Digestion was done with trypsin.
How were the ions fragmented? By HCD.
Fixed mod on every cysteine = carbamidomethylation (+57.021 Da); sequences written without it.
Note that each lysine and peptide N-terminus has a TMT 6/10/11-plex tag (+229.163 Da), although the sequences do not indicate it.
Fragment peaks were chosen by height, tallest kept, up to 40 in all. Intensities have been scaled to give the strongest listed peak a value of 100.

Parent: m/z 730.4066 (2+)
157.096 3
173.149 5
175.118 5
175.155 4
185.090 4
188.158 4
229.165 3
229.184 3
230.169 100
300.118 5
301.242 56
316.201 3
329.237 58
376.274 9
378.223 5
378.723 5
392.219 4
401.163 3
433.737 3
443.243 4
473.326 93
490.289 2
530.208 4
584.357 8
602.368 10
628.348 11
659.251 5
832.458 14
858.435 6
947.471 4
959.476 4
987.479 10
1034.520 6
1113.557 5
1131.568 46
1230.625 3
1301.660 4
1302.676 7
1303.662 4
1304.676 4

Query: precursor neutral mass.
1458.799 Da, which is the difference m/z − 1.00728 multiplied by 2.

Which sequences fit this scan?
VPSDTEEPK
Match confidence: almost certain
Close rivals: none

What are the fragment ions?
230.17 -> intact tag | 473.33 -> y2 | 329.24 -> b1 | 301.24 -> a1 | 1131.57 -> y8 | 832.46 -> y5 | 628.35 -> b4 | 602.37 -> y3 | 987.48 -> b7 | 376.27 -> y1 | 584.36 -> y3-18 | 858.44 -> b6 | 1034.52 -> y7 | 1113.56 -> y8-18 | 659.25 -> int PSDTEE | 300.12 -> int PSD | 530.21 -> int PSDTE | 185.09 -> int PS | 401.16 -> int PSDT | 157.10 -> int PS-28